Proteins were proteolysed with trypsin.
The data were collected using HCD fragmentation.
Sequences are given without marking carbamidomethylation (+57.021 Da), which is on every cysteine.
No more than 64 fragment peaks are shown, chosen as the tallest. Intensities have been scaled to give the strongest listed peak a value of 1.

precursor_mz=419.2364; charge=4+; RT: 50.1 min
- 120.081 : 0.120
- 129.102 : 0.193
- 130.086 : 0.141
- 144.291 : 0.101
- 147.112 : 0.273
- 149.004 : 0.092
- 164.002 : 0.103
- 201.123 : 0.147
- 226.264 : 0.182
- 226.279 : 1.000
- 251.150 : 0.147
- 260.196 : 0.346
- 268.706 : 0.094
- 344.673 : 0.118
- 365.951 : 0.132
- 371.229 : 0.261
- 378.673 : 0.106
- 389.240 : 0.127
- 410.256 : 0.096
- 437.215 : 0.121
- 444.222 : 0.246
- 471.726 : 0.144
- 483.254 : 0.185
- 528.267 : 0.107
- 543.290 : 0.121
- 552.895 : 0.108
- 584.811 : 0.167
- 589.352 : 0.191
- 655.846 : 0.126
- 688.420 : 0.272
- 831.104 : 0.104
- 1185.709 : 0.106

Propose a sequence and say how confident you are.
LLHEAEGHVVTVELK
Conf.: secure
Also possible: none

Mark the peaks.
| m/z | ion |
|---|---|
| 129.10 | y(1)-H2O |
| 130.09 | y(1)-NH3 |
| 147.11 | y(1) |
| 201.12 | int. VT |
| 251.15 | int. LH |
| 260.20 | y(2) |
| 371.23 | y(3)-H2O |
| 389.24 | y(3) |
| 444.22 | b(8)++ |
| 483.25 | y(13)+++ |
| 543.29 | b(10)++ |
| 584.81 | b(11)-H2O++ |
| 589.35 | y(5) |
| 655.85 | y(12)++ |
| 688.42 | y(6) |

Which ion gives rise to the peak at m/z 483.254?
The peak at m/z 483.254 belongs to y(13)+++, i.e. the last 13 residues (HEAEGHVVTVELK), charge 3+.

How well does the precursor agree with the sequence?
m/z calculated: 419.2360. Resulting error: +1.0 ppm.